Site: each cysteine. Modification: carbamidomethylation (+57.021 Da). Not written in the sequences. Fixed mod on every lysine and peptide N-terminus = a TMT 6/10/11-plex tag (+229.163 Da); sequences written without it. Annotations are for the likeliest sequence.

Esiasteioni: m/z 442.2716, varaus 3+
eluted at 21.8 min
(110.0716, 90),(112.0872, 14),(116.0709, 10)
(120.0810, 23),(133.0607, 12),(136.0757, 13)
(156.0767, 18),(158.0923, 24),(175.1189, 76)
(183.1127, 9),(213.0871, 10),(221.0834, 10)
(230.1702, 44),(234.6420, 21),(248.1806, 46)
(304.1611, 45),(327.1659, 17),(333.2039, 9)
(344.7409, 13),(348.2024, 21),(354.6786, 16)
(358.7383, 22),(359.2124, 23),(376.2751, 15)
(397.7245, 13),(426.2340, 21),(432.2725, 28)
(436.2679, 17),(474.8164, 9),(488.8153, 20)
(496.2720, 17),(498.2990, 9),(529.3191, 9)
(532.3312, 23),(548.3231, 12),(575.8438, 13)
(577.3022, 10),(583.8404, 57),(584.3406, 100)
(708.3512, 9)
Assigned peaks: y1 +R 175.1189 | b2 2+ +KE 358.7383 | b3 2+ +F 432.2725 | b4 2+ +L 488.8153 | b5 2+ +S 532.3312 | b6 2+ +S 575.8438 | y1-NH3 158.0923 | precursor-H2O 3+ 436.2679 | imm(R-NH3) 112.0872 | imm(F) 120.0810 | cleaved tag 230.1702
Rank 1: KEFLSSR
Certainty: near certain, 99%
Modifications: only the fixed ones
Formula: C54[13C]8H103N13[15N]2O16
Calculated monoisotopic mass: 1323.7916 Da
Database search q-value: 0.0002
Order not shown by the fragments: K1-E2

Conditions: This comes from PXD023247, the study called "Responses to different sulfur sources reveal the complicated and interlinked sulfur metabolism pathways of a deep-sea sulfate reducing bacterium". In terms of species, the sample is from Oceanidesulfovibrio marinus. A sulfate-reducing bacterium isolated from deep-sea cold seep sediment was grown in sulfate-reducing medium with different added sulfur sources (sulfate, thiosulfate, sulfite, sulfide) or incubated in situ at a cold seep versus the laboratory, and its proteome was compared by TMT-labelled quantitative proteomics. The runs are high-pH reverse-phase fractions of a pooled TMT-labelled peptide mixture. The sample: run type: fraction series; strain: CS1; material: cells. The protein sample was treated with trypsin for digestion. Peptides were fragmented with HCD and the spectra were recorded on Q Exactive Plus.